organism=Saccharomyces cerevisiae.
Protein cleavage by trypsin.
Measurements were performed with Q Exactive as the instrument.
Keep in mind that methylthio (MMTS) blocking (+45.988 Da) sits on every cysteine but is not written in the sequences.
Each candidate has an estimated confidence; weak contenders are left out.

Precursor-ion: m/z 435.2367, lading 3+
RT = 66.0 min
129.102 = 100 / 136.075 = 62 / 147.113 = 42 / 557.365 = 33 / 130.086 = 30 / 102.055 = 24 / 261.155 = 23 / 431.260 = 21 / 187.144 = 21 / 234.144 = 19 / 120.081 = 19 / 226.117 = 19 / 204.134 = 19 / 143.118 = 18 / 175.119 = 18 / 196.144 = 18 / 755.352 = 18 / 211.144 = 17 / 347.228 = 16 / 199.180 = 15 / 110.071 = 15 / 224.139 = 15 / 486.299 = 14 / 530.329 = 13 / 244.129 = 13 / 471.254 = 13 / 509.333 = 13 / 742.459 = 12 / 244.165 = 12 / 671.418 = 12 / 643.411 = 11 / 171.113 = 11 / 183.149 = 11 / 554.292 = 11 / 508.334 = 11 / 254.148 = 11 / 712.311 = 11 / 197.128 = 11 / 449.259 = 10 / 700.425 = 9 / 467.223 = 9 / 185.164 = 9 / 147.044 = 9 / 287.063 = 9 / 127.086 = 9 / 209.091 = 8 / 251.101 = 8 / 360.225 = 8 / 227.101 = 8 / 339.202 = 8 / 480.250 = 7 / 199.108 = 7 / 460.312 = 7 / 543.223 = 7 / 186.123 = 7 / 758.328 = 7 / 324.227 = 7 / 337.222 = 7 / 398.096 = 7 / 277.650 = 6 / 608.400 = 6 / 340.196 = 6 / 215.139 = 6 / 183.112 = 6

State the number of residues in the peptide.
It has 11 residues.

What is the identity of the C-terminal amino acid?
K = lysine.

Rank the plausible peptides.
1. DKLNM[+15.9949]EPLLSK | 0.99

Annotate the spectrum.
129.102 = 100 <y1-H2O> / 136.075 = 62 <n/a> / 147.113 = 42 <y1> / 557.365 = 33 <y5> / 130.086 = 30 <y1-NH3> / 102.055 = 24 <immonium E> / 261.155 = 23 <n/a> / 431.260 = 21 <n/a> / 187.144 = 21 <n/a> / 234.144 = 19 <y2> / 120.081 = 19 <n/a> / 226.117 = 19 <b2-H2O> / 204.134 = 19 <n/a> / 143.118 = 18 <n/a> / 175.119 = 18 <n/a> / 196.144 = 18 <n/a> / 755.352 = 18 <n/a> / 211.144 = 17 <n/a> / 347.228 = 16 <y3> / 199.180 = 15 <n/a> / 110.071 = 15 <n/a> / 224.139 = 15 <n/a> / 486.299 = 14 <n/a> / 530.329 = 13 <n/a> / 244.129 = 13 <b2> / 471.254 = 13 <b4> / 509.333 = 13 <n/a> / 742.459 = 12 <n/a> / 244.165 = 12 <n/a> / 671.418 = 12 <n/a> / 643.411 = 11 <n/a> / 171.113 = 11 <n/a> / 183.149 = 11 <n/a> / 554.292 = 11 <b5-CH4SO> / 508.334 = 11 <n/a> / 254.148 = 11 <n/a> / 712.311 = 11 <n/a> / 197.128 = 11 <n/a> / 449.259 = 10 <n/a> / 700.425 = 9 <n/a> / 467.223 = 9 <n/a> / 185.164 = 9 <n/a> / 147.044 = 9 <n/a> / 287.063 = 9 <n/a> / 127.086 = 9 <n/a> / 209.091 = 8 <n/a> / 251.101 = 8 <n/a> / 360.225 = 8 <n/a> / 227.101 = 8 <b2-NH3> / 339.202 = 8 <b3-H2O> / 480.250 = 7 <n/a> / 199.108 = 7 <n/a> / 460.312 = 7 <y4> / 543.223 = 7 <n/a> / 186.123 = 7 <n/a> / 758.328 = 7 <n/a> / 324.227 = 7 <int PLL> / 337.222 = 7 <n/a> / 398.096 = 7 <n/a> / 277.650 = 6 <n/a> / 608.400 = 6 <n/a> / 340.196 = 6 <n/a> / 215.139 = 6 <n/a> / 183.112 = 6 <n/a>